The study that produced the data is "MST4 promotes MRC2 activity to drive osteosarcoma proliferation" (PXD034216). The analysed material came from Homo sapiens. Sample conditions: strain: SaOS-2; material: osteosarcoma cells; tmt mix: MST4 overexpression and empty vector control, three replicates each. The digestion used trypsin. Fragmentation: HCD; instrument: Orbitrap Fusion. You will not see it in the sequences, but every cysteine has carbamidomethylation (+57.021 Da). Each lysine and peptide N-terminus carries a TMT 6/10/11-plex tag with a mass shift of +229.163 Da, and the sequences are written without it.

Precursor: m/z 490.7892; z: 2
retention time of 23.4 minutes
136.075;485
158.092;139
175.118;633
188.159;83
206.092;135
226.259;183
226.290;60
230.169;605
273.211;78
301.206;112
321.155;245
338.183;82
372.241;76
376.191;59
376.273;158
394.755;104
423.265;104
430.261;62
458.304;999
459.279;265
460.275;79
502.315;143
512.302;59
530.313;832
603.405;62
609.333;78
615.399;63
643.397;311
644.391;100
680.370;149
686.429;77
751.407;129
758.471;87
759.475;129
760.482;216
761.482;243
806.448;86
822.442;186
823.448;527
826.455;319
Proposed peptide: AASAIYR
Est. probability: 0.99
Mods: only the fixed ones
Formula: C41[13C]4H74N11[15N]O12
Error: -1.6 ppm
Protein's organism: Homo sapiens
Measured neutral mass: 979.564 Da
Marked peaks: [(530.313, "b4+"), (175.118, "y1+"), (230.169, "intact tag"), (136.075, "immonium Y"), (643.397, "b5+"), (459.279, "b3+"), (321.155, "y2-NH3+"), (680.370, "y6+"), (502.315, "a4+"), (158.092, "y1-NH3+"), (301.206, "b1+"), (338.183, "y2+"), (609.333, "y5+"), (273.211, "a1+"), (372.241, "b2+"), (615.399, "a5+"), (512.302, "b4-H2O+")]